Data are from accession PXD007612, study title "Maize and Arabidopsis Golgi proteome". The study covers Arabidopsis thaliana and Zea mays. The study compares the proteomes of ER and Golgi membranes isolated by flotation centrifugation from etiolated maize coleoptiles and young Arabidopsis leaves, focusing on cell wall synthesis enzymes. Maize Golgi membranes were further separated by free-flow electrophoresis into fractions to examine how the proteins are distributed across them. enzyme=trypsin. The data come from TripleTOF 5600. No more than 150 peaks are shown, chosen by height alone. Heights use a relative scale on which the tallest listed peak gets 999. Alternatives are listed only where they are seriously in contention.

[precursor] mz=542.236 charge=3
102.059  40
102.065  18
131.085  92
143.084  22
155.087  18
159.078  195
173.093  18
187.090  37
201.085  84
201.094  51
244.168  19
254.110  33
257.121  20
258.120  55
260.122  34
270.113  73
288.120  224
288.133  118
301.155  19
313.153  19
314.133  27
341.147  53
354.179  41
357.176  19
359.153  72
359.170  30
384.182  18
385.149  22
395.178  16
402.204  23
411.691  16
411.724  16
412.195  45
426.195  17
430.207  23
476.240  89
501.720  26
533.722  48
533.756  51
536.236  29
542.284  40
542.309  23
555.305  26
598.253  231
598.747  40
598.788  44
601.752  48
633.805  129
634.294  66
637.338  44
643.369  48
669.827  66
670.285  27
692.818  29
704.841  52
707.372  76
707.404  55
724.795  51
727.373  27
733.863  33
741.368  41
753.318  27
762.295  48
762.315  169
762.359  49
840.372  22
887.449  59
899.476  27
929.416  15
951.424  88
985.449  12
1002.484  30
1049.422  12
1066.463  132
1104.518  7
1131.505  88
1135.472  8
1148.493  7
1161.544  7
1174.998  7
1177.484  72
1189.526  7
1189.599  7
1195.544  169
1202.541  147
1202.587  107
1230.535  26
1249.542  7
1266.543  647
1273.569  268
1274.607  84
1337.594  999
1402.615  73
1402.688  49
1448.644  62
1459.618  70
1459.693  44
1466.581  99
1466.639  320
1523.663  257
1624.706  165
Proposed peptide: TGEAAEDEDAARM(+15.99)SR
Match probability: 0.99
Chemical formula: C61H101N21O29S; Monoisotopic mass: 1623.6795 Da; Intensity explained: 71%; Cleavages seen: 9 of 14; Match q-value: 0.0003; Precursor neutral mass: 1623.686 Da
Fragment annotation:
- 707.372: y6
- 354.179: y6++
- 411.691: y7++
- 951.424: y8
- 1066.463: y9
- 533.722: y9++
- 1195.544: y10
- 598.253: y10++
- 1266.543: y11
- 1337.594: y12
- 1466.639: y13
- 1523.663: y14
- 762.315: y14++
- 159.078: b2
- 288.120: b3
- 359.153: b4
- 430.207: b5
- 643.369: y6-CH4SO
- 887.449: y8-CH4SO
- 1049.422: y9-NH3
- 1131.505: y10-CH4SO
- 1177.484: y10-H2O
- 1202.541: y11-CH4SO
- 1249.542: y11-NH3
- 1273.569: y12-CH4SO
- 1402.615: y13-CH4SO
- 1448.644: y13-H2O
- 724.795: y13-H2O++
- 753.318: y14-H2O++
- 270.113: b3-H2O
- 341.147: b4-H2O
- 412.195: b5-H2O
- 131.085: a2
- 260.122: a3
- 402.204: a5
- 536.236: precursor-H2O+++
- 1624.706: precursor
- 143.084: int AA
- 173.093: int EA-CO
- 201.085: int EA
- 102.059: immonium E
- 598.747: y10++ 13C